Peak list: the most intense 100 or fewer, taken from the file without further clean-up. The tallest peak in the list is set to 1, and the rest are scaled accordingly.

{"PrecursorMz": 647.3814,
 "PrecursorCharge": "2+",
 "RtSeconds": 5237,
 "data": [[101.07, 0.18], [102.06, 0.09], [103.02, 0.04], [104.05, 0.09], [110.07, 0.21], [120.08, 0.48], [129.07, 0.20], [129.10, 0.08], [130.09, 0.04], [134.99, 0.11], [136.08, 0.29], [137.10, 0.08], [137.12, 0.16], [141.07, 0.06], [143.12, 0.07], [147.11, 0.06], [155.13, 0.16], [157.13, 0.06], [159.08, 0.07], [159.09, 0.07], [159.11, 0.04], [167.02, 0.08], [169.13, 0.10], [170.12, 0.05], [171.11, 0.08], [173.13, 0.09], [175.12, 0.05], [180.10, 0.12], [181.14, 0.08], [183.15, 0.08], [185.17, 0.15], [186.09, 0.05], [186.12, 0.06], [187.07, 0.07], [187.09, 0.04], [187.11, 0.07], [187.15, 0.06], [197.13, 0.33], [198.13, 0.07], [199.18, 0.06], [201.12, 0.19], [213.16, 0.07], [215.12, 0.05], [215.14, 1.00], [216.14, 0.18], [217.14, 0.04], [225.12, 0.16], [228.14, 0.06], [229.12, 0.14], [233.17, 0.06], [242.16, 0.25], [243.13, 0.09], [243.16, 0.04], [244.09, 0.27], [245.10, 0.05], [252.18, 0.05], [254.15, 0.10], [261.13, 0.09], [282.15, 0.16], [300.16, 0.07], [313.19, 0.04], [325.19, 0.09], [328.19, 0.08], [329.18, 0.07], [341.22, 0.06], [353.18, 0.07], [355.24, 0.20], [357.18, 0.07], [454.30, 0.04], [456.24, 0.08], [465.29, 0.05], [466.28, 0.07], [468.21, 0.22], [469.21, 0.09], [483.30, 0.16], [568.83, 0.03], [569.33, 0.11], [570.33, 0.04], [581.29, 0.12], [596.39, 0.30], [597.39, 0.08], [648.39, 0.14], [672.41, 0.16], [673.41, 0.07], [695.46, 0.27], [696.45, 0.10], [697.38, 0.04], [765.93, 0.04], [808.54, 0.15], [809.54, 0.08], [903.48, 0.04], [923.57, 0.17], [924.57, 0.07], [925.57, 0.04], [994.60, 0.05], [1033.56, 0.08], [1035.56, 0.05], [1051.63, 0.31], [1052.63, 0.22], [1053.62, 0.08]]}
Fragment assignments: 155.13 y1+; 242.16 y2+; 355.24 y3+; 483.30 y4+; 596.39 y5+; 695.46 y6+; 808.54 y7+; 923.57 y8+; 994.60 y9+; 1051.63 y10+; 243.13 b2+; 300.16 b3+; 137.12 y1-H2O+; 465.29 y4-H2O+; 466.28 y4-NH3+; 225.12 b2-H2O+; 282.15 b3-H2O+; 353.18 b4-H2O+; 468.21 b5-H2O+; 581.29 b6-H2O+; 1035.56 b10-NH3+; 102.06 a1+; 215.14 a2+; 244.09 internal GAD; 328.19 internal DLV; 329.18 internal QIS; 341.22 internal VLQ; 357.18 internal IGAD; 454.30 internal LVLQ; 101.07 Q immonium; 216.14 a2+ isotope; 245.10 internal GAD isotope; 469.21 b5-H2O+ isotope; 597.39 y5+ isotope; 696.45 y6+ isotope; 809.54 y7+ isotope; 924.57 y8+ isotope; 925.57 y8+ 2nd isotope; 1052.63 y10+ isotope
First choice: EIGADLVLQISK(+8.01)
Chance of being right: 0.99
Chemical formula: C51[13C]6H100N12[15N]2O19; Bonds covered: 10 of 11; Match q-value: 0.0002; Source protein: Sorbitol dehydrogenase (SORD, Q00796); Position in protein: 215-226; Protein's organism: Homo sapiens; Observed mass: 1292.748 Da

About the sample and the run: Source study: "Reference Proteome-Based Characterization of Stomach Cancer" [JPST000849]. The specimen is from Homo sapiens. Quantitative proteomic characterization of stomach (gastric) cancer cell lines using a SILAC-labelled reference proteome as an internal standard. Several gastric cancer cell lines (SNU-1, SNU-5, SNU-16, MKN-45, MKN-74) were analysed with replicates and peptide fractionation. Conditions of this sample: strain: SNU-16; material: cells; health: stomach cancer; fraction: fraction 6. Proteolytic enzyme: trypsin. Spectra were acquired by HCD fragmentation; the instrument was Q Exactive.